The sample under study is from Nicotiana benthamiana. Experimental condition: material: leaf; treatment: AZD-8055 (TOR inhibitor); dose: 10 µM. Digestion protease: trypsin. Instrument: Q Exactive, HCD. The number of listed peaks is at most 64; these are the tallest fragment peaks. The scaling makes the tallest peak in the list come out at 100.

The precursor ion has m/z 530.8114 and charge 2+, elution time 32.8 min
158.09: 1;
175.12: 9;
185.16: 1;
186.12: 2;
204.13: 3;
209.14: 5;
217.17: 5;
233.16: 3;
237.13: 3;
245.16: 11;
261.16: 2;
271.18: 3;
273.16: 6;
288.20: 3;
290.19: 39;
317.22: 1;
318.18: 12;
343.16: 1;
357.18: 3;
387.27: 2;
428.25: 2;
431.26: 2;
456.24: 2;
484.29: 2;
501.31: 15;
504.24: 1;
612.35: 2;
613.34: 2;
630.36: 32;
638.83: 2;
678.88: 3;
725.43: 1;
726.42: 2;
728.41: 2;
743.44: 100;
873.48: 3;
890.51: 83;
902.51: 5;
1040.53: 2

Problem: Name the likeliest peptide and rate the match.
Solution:
1) [Carbamidomethyl]-IFLENVIR | high

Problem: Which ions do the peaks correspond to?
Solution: y1-NH3 at 158.09, y1 at 175.12, internal FL-CO at 233.16, internal FL at 261.16, y2-NH3 at 271.18, y2 at 288.20, a2 at 290.19, b2 at 318.18, internal ENV at 343.16, internal LEN at 357.18, y3 at 387.27, b3 at 431.26, internal LENV at 456.24, y4-NH3 at 484.29, y4 at 501.31, internal FLEN at 504.24, y5-H2O at 612.35, y5 at 630.36, y6-H2O at 725.43, y6 at 743.44, y7-NH3 at 873.48, y7 at 890.51

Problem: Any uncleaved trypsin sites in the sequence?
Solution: No site was missed.

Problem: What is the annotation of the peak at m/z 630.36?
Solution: m/z 630.36 is identified as y5, representing the last 5 residues (ENVIR), charge 1+.

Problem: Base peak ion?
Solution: m/z 743.44 is labelled y6, which refers to the last 6 residues (LENVIR), charge 1+.